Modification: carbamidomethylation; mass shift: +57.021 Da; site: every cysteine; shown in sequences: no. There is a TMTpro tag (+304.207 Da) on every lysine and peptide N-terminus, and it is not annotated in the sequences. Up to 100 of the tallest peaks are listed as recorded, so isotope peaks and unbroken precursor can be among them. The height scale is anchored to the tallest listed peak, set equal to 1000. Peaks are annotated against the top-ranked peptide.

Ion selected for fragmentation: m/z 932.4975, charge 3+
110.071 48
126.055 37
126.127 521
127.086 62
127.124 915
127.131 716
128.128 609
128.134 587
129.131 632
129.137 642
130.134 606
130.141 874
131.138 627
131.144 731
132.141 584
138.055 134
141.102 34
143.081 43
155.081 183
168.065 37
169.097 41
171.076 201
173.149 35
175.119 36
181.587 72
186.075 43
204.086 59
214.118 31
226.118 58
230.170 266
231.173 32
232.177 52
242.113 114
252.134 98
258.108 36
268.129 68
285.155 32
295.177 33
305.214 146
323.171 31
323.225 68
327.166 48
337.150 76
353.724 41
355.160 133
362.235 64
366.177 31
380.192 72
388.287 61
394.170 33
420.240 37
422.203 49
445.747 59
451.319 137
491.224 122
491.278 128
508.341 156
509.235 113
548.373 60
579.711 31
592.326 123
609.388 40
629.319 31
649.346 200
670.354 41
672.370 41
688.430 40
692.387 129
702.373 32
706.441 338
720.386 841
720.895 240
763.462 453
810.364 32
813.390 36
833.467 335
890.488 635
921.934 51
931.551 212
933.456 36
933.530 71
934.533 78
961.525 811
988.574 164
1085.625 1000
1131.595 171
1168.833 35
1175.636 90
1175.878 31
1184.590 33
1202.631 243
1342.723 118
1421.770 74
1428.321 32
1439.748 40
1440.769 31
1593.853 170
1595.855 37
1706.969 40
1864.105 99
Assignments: 451.319 = y1+ +K; 508.341 = y2+ +G; 609.388 = y3+ +T; 706.441 = y4+ +P; 353.724 = y4++; 763.462 = y5+ +G; 988.574 = y8+ +GPA; 1085.625 = y9+ +P; 1342.723 = y12+ +P[+15.9949]GS; 1593.853 = y15+ +PGP; 362.235 = b1+ +G; 491.278 = b2+ +E; 592.326 = b3+ +T; 649.346 = b4+ +G; 720.386 = b5+ +A; 833.467 = b6+ +L; 890.488 = b7+ +G; 961.525 = b8+ +A; 1131.595 = b10+ +P[+15.9949]G; 1202.631 = b11+ +A; 688.430 = y4-H2O+; 1421.770 = y13-H2O+; 702.373 = b5-H2O+; 692.387 = a5+; 933.530 = a8+; 127.086 = PG-CO internal; 141.102 = AP-CO internal; 143.081 = P[+15.9949]G-CO internal; 155.081 = PG internal; 169.097 = AP internal; 171.076 = P[+15.9949]G internal; 226.118 = GAP internal; 242.113 = GAP[+15.9949] internal; 252.134 = PGP internal; 258.108 = P[+15.9949]GS internal; 268.129 = GPP[+15.9949] internal; 323.171 = APGP internal; 327.166 = AGPT internal; 355.160 = PP[+15.9949]GS internal; 380.192 = PGPAG internal; 422.203 = PGPP[+15.9949]G internal; 509.235 = PGPP[+15.9949]GS internal; 305.214 = whole tag; 126.127 = reporter ion; 127.124 = reporter ion; 127.131 = reporter ion; 128.128 = reporter ion; 128.134 = reporter ion; 129.131 = reporter ion; 129.137 = reporter ion; 130.134 = reporter ion; 130.141 = reporter ion; 131.138 = reporter ion; 131.144 = reporter ion; 132.141 = reporter ion; 934.533 = a8+ iso1
Call: GETGALGAP[+15.9949]GAPGPP[+15.9949]GSPGPAGPTGK [70%]; alternatively other [30%]

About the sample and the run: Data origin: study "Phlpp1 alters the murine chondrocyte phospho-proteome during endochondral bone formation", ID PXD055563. The biological source of the sample is Mus musculus. The digest was prepared with trypsin. Acquisition was done on Orbitrap Fusion Lumos.